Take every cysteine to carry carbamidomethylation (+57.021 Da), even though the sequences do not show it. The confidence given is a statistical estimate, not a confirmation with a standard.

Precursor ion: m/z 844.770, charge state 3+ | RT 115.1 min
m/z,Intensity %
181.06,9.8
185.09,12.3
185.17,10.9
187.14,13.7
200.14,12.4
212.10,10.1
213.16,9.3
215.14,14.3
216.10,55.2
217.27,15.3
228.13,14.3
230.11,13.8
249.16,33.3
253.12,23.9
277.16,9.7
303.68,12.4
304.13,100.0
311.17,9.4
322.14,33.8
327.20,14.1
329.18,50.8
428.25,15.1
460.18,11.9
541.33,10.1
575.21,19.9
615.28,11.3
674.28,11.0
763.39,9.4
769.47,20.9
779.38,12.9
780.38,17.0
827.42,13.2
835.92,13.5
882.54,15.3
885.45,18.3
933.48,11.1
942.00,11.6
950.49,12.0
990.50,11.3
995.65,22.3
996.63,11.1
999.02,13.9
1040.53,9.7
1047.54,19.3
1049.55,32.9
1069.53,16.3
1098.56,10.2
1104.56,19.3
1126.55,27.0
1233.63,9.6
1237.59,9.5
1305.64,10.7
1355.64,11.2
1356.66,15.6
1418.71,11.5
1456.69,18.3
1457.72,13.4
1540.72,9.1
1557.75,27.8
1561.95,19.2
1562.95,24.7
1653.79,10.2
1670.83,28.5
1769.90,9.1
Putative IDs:
1. GTYITNLVLTTTQGPGIKVDANSF plus a sodium ion in place of a proton (+21.982 Da), site not determined (prob. 0.90)
Fragment assignments: {"185.17": "internal LV-CO", "187.14": "internal IT-CO", "200.14": "internal NL-CO", "212.10": "internal GPG", "213.16": "internal LV", "215.14": "internal IT", "216.10": "internal TN", "228.13": "internal NL", "230.11": "internal TQ", "249.16": "internal YI-CO", "253.12": "y2", "277.16": "internal YI", "304.13": "b3-H2O", "311.17": "internal ITN-H2O", "322.14": "b3", "327.20": "internal NLV", "329.18": "internal ITN", "428.25": "internal TNLV", "575.21": "y5", "674.28": "y6", "763.39": "b7", "779.38": "y15 2+", "827.42": "y16-NH3 2+", "835.92": "y16 2+", "885.45": "y17 2+", "933.48": "y18-NH3 2+", "942.00": "y18 2+", "990.50": "y19-NH3 2+", "999.02": "y19 2+", "1040.53": "y20-H2O 2+", "1049.55": "y20 2+", "1069.53": "y10", "1126.55": "y11", "1237.59": "y12-NH3", "1355.64": "y13", "1356.66": "y13 M+1", "1456.69": "y14", "1540.72": "y15-NH3", "1557.75": "y15", "1653.79": "y16-NH3", "1670.83": "y16", "1769.90": "y17"}

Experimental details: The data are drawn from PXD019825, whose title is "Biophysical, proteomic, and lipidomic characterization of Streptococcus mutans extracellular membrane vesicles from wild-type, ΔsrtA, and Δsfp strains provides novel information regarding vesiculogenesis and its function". Source organism: Streptococcus mutans serotype C. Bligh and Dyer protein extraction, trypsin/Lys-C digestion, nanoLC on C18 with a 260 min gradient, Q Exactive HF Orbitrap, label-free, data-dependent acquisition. Recorded for this sample: material: cytoplasmic membrane; medium: Terleckyj defined medium; genotype: wild type. Proteins were proteolysed with trypsin. The experiment used Q Exactive HF as its mass spectrometer.